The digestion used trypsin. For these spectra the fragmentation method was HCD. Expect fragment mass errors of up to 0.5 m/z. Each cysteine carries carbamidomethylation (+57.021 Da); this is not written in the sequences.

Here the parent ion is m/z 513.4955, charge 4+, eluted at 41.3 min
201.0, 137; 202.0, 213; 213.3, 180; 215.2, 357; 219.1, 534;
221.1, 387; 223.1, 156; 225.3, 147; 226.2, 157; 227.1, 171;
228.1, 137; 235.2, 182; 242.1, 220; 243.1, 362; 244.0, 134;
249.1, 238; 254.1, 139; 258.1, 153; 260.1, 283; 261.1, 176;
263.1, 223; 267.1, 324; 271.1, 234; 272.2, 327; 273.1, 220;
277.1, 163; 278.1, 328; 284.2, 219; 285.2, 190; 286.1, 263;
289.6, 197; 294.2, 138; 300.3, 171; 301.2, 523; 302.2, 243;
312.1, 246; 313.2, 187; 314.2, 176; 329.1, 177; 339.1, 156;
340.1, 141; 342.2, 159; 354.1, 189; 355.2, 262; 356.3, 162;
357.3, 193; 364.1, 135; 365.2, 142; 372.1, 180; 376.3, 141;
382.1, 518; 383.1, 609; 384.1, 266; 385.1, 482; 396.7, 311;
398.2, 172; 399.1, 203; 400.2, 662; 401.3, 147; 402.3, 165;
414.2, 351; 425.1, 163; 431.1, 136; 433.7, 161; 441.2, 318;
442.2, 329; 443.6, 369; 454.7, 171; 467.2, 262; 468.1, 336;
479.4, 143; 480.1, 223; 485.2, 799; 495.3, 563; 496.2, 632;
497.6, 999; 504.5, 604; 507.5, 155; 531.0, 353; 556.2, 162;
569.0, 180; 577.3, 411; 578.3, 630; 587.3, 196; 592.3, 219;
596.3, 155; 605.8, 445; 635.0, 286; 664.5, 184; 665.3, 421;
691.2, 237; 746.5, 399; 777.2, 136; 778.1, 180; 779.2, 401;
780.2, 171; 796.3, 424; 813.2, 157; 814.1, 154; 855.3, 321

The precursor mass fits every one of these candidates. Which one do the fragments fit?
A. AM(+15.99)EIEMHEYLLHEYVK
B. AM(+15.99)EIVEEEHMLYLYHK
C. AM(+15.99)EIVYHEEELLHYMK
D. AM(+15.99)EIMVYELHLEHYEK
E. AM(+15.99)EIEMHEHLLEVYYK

The answer is C.

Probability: 99%
Identified fragments: 278.1 = y2; 441.2 = y3; 578.3 = y4; 596.3 = y9++; 665.3 = y10++; 746.5 = y11++; 796.3 = y12++; 219.1 = b2; 495.3 = b8++